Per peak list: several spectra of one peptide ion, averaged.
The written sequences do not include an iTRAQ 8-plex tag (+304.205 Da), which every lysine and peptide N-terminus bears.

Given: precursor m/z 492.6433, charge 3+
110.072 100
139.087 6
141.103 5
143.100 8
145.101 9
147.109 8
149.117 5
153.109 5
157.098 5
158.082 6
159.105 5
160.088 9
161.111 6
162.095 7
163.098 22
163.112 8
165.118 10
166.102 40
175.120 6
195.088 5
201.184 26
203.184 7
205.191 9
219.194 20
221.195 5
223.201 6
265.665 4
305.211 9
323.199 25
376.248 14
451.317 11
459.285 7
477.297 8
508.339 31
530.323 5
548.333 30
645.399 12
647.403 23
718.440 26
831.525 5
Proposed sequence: ATAVAIHGK (prob. 0.99)
Matched intensity: 55%; Organism: Escherichia coli; Order taken from the database: none
Labelled peaks: immonium H 110.072, y2 508.339, b3 548.333, b5 718.440, y3 2+ 323.199, b4 647.403, b1 376.248, y3 645.399, y1 451.317, whole tag 305.211, b2 477.297, b2-H2O 459.285, b3-H2O 530.323, internal HG 195.088, b6 831.525

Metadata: Origin (species): Escherichia coli. Fragmentation: HCD.